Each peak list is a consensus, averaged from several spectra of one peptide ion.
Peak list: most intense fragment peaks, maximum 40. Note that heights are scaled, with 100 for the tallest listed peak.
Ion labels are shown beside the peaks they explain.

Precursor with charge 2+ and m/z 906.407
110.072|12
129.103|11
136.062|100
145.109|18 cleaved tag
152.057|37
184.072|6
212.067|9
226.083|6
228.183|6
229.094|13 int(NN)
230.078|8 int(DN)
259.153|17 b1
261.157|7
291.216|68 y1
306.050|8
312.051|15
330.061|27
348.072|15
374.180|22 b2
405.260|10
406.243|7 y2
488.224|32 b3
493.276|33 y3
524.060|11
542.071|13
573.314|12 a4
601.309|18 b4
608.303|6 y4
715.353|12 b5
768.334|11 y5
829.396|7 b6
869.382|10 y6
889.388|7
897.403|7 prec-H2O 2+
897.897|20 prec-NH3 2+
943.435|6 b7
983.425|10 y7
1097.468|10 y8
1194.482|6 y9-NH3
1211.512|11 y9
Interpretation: (itraq4)-NDNLNNNTC(cam)DSDK(itraq4) [secure, 99%]
Modifications: an iTRAQ 4-plex tag on the N-terminus, carbamidomethylation on C9 and an iTRAQ 4-plex tag on K13
Bonds covered: 12 of 12
Order taken from the database: none

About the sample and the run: The sample comes from Plasmodium falciparum. Fragmentation technique: HCD.